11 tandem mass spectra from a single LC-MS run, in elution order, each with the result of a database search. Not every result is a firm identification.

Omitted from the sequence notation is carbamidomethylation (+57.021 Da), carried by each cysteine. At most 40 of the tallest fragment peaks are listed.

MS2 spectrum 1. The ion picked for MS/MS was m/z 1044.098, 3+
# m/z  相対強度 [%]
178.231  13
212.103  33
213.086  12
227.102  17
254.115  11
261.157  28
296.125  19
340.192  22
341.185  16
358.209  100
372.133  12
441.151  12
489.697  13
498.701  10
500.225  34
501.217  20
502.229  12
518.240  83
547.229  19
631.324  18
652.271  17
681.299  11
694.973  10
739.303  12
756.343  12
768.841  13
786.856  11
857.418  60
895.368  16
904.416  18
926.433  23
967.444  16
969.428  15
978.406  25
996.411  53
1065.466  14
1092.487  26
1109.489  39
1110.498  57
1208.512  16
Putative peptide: TPDGGHSSQEIKSETSS(ph)NPSS(ph)PEICPNK 0.25 or TPDGGHSSQEIKS(ph)ETSSNPSS(ph)PEICPNK 0.20 or TPDGGHSSQEIKSET(ph)SSNPSS(ph)PEICPNK 0.15 or TPDGGHSSQEIKSETS(ph)SNPSS(ph)PEICPNK 0.10
These differ only in where the modification sits.
Measured neutral mass: 3129.272 Da
Assigned peaks for the first candidate:
261.157	y2
358.209	y3
518.240	y4
631.324	y5
857.418	y7
1208.512	y10
652.271	b7
739.303	b8
996.411	b10
498.701	b10^2
1109.489	b11
341.185	y3-17
501.217	y4-17
926.433	y8-98
296.125	b3-18
547.229	b6-18
489.697	b10-18^2
212.103	int NP
213.086	int PD
227.102	int PE
372.133	int CPN

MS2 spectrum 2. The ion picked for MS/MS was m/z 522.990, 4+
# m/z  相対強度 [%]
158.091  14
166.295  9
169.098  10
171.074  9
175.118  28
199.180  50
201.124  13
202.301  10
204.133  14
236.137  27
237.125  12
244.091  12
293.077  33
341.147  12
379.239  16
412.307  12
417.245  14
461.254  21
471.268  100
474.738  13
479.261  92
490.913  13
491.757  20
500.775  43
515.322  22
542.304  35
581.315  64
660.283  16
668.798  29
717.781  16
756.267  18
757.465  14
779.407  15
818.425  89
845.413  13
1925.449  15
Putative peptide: RHSSLPTES(ph)DEDIAPAQR 0.75 or RHSSLPT(ph)ESDEDIAPAQR 0.15
These differ only in where the modification sits.
Measured neutral mass: 2087.931 Da
Assigned peaks for the first candidate:
175.118	y1
471.268	y4
236.137	y4^2
542.304	y5
581.315	b5
779.407	b7
717.781	b12^2
158.091	y1-17
668.798	b12-98^2

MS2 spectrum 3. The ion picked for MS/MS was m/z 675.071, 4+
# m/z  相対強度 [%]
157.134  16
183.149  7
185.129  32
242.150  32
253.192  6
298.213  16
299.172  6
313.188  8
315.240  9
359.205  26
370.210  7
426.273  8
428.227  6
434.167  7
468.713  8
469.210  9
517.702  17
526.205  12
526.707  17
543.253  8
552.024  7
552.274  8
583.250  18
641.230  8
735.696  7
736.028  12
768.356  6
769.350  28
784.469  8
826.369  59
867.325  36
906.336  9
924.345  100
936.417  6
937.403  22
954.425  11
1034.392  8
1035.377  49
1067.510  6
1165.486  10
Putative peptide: (pyro)-QPQRDAS(ph)PGRGSHSQSSSPGALTLGR 0.25 or (pyro)-QPQRDASPGRGSHSQSSS(ph)PGALTLGR 0.15
These differ only in where the modification sits.
Measured neutral mass: 2696.255 Da
Assigned peaks for the first candidate:
784.469	y8

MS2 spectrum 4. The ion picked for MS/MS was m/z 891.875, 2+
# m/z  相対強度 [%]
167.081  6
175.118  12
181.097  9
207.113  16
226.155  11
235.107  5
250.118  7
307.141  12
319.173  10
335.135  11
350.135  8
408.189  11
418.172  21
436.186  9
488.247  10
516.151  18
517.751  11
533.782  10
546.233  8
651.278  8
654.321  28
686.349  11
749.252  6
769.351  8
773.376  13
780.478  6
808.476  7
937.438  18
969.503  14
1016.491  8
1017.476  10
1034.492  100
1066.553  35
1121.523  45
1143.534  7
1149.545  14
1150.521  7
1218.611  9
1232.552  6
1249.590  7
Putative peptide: (pyro)-QGS(ph)PTQSPPADTSFGSR 0.95
Modifications: cyclisation to pyroglutamate on the N-terminus and phosphorylation on S3; Matched intensity: 59%; Measured neutral mass: 1781.735 Da
Assigned peaks:
175.118	y1
319.173	y3
654.321	y6
769.351	y7
937.438	y9
1034.492	y10
517.751	y10^2
1121.523	y11
1249.590	y12
749.252	b7
1016.491	y10-18
1017.476	y10-17
1232.552	y12-17
335.135	b4-98
436.186	b5-98
516.151	b5-18
651.278	b7-98
207.113	int SF-28
235.107	int SF

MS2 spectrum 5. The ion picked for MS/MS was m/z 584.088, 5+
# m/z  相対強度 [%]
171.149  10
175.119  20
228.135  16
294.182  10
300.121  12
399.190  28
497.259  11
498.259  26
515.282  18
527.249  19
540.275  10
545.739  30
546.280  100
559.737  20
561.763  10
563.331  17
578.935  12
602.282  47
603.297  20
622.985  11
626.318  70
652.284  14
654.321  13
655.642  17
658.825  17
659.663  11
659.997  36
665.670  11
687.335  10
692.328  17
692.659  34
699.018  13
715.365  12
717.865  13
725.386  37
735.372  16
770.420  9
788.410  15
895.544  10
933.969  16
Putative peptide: VPSDVQVVQYQELKPDHSHS(ph)PYKR 0.70 or VPSDVQVVQYQELKPDHS(ph)HSPYKR 0.15
These differ only in where the modification sits.
Measured neutral mass: 2915.404 Da
Assigned peaks for the first candidate:
175.119	y1
563.331	y4
652.284	y10^2
655.642	y15^3
399.190	b4
498.259	b5
626.318	b6
725.386	b7
497.259	y8-98^2
603.297	y10-98^2
788.410	y13-98^2
933.969	y15-98^2
300.121	int PSD
527.249	int PSDVQ

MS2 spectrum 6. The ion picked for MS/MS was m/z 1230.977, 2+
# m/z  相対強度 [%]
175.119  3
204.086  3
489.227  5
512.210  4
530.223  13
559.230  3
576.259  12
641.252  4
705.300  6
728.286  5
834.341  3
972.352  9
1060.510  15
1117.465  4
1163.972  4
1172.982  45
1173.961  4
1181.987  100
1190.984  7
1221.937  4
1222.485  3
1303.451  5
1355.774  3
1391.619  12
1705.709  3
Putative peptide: EREDES(ph)EDESDILEESPCGR 0.98
Modifications: phosphorylation on S6; Matched intensity: 73%; Measured neutral mass: 2459.939 Da
Assigned peaks:
175.119	y1
489.227	y4
576.259	y5
705.300	y6
834.341	y7
1060.510	y9
1391.619	y12
530.223	b4
559.230	y5-17
1117.465	y19-98^2
512.210	b4-18
641.252	b5-18
728.286	b6-98
972.352	b8-98
1303.451	b11-98
1181.987	precursor-98^2

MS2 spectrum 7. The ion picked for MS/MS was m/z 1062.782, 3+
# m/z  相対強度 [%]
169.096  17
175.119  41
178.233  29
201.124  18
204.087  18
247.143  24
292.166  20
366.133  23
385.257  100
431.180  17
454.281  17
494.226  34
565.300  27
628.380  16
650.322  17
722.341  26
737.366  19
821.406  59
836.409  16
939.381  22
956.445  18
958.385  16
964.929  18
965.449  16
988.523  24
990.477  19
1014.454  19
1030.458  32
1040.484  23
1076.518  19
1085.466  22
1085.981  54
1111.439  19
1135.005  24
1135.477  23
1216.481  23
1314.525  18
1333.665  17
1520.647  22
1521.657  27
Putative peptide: KYSDVEVPASVTGHSFASDGDS(ph)GTCS(ph)PLR 0.65 or KYSDVEVPASVTGHSFASDGDSGT(ph)CS(ph)PLR 0.20
These differ only in where the modification sits.
Measured neutral mass: 3185.324 Da
Assigned peaks for the first candidate:
175.119	y1
385.257	y3
292.166	b2
494.226	b4
722.341	b6
821.406	b7
1076.518	b10
1333.665	b13
454.281	y4-98
939.381	y8-98
366.133	int YSD
431.180	int SDVE

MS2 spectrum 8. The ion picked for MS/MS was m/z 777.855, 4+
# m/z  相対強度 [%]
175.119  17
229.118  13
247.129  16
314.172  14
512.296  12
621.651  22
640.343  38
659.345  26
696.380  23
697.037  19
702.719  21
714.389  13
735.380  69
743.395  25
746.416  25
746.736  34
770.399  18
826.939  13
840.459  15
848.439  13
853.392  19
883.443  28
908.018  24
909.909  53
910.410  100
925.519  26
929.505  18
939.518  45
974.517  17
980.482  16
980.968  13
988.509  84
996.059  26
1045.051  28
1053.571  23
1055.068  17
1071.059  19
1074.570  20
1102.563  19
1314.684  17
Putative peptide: AT(ph)VVVEATEPEPSGSIGNPAASTS(ph)PSLSHR 0.10 or ATVVVEATEPEPSGS(ph)IGNPAASTS(ph)PSLSHR 0.10 or ATVVVEATEPEPS(ph)GSIGNPAASTS(ph)PSLSHR 0.05
These differ only in where the modification sits.
Measured neutral mass: 3107.391 Da
Assigned peaks for the first candidate:
175.119	y1
512.296	y4
696.380	y6

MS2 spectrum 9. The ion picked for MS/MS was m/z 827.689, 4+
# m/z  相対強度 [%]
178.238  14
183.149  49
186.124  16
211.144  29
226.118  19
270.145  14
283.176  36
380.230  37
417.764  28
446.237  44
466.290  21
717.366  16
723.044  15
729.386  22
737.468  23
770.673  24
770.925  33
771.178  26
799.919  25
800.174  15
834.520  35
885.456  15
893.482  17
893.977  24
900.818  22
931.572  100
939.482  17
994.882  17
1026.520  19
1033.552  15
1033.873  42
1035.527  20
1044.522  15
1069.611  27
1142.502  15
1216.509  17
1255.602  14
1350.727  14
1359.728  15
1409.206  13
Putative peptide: LPPGKPGVGDVSRPFSPPIHSSS(ph)PPPIAPLAR 0.30 or LPPGKPGVGDVSRPFSPPIHS(ph)SSPPPIAPLAR 0.15 or LPPGKPGVGDVSRPFSPPIHSS(ph)SPPPIAPLAR 0.05 or LPPGKPGVGDVSRPFS(ph)PPIHSSSPPPIAPLAR 0.05
These differ only in where the modification sits.
Measured neutral mass: 3306.727 Da
Assigned peaks for the first candidate:
737.468	y7
834.520	y8
417.764	y8^2
931.572	y9
466.290	y9^2
211.144	b2
893.482	b18^2
1255.602	y12-17
183.149	a2
283.176	int PGK
380.230	int PPGK
893.977	b18^2+i

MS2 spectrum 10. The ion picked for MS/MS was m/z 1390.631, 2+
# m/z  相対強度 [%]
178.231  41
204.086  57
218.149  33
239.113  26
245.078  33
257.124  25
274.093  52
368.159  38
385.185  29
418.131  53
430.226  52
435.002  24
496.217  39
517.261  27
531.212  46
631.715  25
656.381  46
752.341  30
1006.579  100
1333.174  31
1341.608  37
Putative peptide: (ac)-MEDIDQSSLVSSSADS(ph)PPRPPPAFK 0.50
Measured neutral mass: 2779.247 Da
Assigned peaks:
656.381	y6
1006.579	y9
418.131	b3
531.212	b4

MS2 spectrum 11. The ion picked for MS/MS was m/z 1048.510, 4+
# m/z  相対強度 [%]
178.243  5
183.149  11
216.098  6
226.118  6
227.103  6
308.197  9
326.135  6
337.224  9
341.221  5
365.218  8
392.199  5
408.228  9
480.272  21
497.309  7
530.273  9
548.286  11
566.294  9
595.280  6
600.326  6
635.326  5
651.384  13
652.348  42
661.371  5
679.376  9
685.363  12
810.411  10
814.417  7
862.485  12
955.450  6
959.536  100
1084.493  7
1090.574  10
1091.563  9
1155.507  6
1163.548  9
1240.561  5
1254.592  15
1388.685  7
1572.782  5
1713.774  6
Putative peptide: SQQQKPEEEAVSSSQS(ph)PTATEIPGPLGSGLMPPLPFFNK 0.45 or SQQQKPEEEAVSSS(ph)QSPTATEIPGPLGSGLMPPLPFFNK 0.10 or SQQQKPEEEAVSS(ph)SQSPTATEIPGPLGSGLMPPLPFFNK 0.10 or SQQQKPEEEAVSSSQSPTATEIPGPLGS(ph)GLMPPLPFFNK 0.05
These differ only in where the modification sits.
Measured neutral mass: 4190.011 Da
Assigned peaks for the first candidate:
408.228	y3
652.348	y5
862.485	y7
959.536	y8
480.272	y8^2
1090.574	y9
216.098	b2
955.450	b8
1084.493	b9
1254.592	b11
1713.774	b33^2
635.326	y5-17
227.103	int PE
308.197	int PPL
365.218	int IPGP
392.199	int PFF

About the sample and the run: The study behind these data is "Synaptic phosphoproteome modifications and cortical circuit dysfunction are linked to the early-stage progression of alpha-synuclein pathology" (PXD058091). The sample analysed here came from Mus musculus. Conditions of this sample: strain: C57; material: sensorimotor cortex homogenate; treatment: monomeric alpha-synuclein (control); time: 3 months post-injection; extract: phosphopeptide enrichment (PolyMAC). The digest was prepared with trypsin. The instrument was Orbitrap Fusion Lumos, and the fragmentation method was HCD.